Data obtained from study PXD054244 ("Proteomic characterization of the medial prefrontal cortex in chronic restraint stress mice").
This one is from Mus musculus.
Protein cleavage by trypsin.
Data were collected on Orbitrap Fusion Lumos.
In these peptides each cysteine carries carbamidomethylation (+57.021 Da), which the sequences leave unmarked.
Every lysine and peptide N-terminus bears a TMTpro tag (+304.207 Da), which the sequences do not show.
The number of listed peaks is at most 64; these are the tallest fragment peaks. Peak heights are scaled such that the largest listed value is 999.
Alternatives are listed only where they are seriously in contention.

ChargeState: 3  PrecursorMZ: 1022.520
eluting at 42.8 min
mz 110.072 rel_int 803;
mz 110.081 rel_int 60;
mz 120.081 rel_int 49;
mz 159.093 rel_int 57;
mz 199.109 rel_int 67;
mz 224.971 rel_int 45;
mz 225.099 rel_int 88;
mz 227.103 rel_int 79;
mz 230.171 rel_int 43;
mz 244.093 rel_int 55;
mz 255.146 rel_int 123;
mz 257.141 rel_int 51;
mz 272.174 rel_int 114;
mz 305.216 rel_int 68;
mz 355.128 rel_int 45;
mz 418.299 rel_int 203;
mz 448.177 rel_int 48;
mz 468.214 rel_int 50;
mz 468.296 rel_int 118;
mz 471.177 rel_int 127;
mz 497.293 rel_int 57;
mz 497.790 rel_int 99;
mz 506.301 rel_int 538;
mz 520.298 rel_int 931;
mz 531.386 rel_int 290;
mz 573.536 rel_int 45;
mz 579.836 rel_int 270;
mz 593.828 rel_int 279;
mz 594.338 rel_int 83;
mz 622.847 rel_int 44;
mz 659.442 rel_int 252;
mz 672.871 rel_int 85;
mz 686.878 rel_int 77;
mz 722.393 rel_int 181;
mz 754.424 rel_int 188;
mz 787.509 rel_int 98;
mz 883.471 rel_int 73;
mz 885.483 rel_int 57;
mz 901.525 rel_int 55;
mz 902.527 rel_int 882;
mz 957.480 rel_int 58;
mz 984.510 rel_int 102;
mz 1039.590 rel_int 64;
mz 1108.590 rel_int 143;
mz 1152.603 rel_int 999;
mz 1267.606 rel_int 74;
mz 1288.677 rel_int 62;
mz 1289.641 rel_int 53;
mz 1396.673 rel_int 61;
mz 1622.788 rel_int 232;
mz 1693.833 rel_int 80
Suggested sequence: LIQQDHFWAPEEDPATEGGATPVPR (confident)
Mods: only the fixed ones
Intensity explained: 76%
Backbone bonds with an ion: 16 of 24
From protein: Capping protein, Arp2/3 and myosin-I linker protein 2 (Carmil2, Q3V3V9)
Position in protein: 956-980
Observed mass: 3064.538 Da
Order taken from the database: P10-E11, E12-D13, P14-A15, G18-T21, P22-V23, P24-R25
Labelled peaks:
m/z 1152.603: y12
m/z 520.298: b6²⁺
m/z 902.527: b5
m/z 110.072: H immonium
m/z 531.386: b2
m/z 593.828: b7²⁺
m/z 659.442: b3
m/z 1622.788: y16
m/z 418.299: b1
m/z 754.424: y8
m/z 722.393: b9²⁺
m/z 471.177: int. PEED
m/z 255.146: y2-NH3
m/z 468.296: y4
m/z 272.174: y2
m/z 984.510: y10
m/z 787.509: b4
m/z 1693.833: y17
m/z 227.103: int. PE
m/z 686.878: b8²⁺
m/z 883.471: y9
m/z 305.216: tag ion
m/z 199.109: int. TP
m/z 1039.590: b6
m/z 1396.673: y14
m/z 957.480: b13²⁺
m/z 159.093: W immonium
m/z 244.093: int. QD
m/z 120.081: F immonium